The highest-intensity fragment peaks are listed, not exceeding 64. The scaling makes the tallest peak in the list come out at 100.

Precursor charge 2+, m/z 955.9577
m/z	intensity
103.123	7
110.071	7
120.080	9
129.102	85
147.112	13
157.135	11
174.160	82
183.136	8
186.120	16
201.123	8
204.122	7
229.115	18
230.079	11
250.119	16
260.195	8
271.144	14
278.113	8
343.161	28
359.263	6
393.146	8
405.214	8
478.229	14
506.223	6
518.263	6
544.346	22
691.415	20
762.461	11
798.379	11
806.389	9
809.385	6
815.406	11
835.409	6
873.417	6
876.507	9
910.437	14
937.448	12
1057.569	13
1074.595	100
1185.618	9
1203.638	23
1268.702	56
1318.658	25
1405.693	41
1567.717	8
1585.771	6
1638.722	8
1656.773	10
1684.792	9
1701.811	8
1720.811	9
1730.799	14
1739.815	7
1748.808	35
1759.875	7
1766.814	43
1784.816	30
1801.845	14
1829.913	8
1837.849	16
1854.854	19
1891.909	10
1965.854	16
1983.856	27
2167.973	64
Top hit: IDNYSDEPTNAFGQVLK - 99%
PTMs: none
Chemical formula: C84H127N21O30
Error: -2.6 ppm
Share of listed intensity explained: 40%
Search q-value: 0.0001
Neutral mass: 1909.901 Da
Order not shown by the fragments: I1-D2, P8-T9, G13-Q14
Peaks accounted for: 1074.595 is y(10), 129.102 is y(1)-H2O, 1405.693 is y(13), 343.161 is b(3), 1318.658 is y(12), 1203.638 is y(11), 544.346 is y(5), 691.415 is y(6), 229.115 is b(2), 478.229 is a(4), 1057.569 is y(10)-NH3, 147.112 is y(1), 762.461 is y(7), 120.080 is Imm-F, 876.507 is y(8), 1185.618 is y(11)-H2O, 260.195 is y(2), 201.123 is a(2), 506.223 is b(4), 359.263 is y(3)

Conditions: Digestion protease: trypsin.